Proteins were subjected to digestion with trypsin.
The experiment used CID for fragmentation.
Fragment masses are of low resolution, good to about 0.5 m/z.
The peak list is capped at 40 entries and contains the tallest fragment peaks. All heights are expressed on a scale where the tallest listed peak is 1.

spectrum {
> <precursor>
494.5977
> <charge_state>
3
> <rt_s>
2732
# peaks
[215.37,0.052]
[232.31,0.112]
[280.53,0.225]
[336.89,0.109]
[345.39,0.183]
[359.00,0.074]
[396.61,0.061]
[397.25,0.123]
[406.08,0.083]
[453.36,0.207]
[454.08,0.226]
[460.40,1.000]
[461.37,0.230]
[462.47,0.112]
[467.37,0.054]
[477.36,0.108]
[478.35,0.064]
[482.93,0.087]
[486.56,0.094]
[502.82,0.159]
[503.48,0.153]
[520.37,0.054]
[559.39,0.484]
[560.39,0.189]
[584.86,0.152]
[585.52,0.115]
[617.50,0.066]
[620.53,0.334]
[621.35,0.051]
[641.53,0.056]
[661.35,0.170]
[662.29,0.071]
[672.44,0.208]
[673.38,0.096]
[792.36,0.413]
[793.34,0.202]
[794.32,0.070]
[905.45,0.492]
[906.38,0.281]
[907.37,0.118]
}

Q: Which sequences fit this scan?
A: EIAEHVMLVDLGR
Probability: 99%

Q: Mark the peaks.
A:
  232.31 y(2)
  345.39 y(3)
  460.40 y(4)
  559.39 y(5)
  280.53 y(5)++
  672.44 y(6)
  336.89 y(6)++
  520.37 y(9)++
  584.86 y(10)++
  620.53 y(11)++
  406.08 b(7)++
  453.36 b(8)-H2O++
  461.37 y(4) 13C
  560.39 y(5) 13C
  673.38 y(6) 13C

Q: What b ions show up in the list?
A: b7.

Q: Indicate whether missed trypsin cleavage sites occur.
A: There are none.

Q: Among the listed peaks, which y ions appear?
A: y2, y3, y4, y5, y6, y9, y10 and y11.

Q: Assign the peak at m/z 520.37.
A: Assignment for m/z 520.37: y(9)++, i.e. the last 9 residues (HVMLVDLGR), charge 2+.